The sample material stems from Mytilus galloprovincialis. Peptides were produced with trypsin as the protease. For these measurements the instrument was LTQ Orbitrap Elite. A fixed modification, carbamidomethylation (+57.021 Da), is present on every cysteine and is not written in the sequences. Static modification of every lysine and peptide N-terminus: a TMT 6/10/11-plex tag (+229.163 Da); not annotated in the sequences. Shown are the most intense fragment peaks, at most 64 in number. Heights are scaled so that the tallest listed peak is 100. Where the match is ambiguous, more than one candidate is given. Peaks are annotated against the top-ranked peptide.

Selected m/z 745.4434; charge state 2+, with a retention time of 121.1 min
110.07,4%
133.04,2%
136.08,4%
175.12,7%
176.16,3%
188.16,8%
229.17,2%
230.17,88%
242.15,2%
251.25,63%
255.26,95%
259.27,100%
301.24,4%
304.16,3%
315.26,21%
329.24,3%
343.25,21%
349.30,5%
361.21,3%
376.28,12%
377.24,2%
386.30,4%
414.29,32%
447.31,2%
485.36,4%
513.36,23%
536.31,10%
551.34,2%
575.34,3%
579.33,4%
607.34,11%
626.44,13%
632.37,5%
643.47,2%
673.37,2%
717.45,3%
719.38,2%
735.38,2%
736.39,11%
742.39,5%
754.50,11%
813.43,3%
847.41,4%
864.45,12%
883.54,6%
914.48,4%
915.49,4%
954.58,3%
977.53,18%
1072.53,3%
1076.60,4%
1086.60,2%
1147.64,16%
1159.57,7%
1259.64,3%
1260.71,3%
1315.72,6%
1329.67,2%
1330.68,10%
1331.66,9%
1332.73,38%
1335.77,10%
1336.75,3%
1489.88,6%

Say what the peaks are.
intact tag 230.17, b2 414.29, b3 513.36, b1 343.25, a1 315.26, y6 977.53, y8 1147.64, b4 626.44, y1 376.28, y5 864.45, y4 736.39, b5 754.50, y3 607.34, y2 536.31, b6 883.54, precursor 1489.88, y7 1076.60, a3 485.36, a2 386.30, y5-NH3 847.41, b7 954.58, immonium C(cam) 133.04

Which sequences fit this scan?
IAVLQEACK (99%)
Probably mixed in: VSYYATALAGSR (2+), giving y1 175.12, b3 579.33, b4 742.39, b5 813.43, y11 1159.57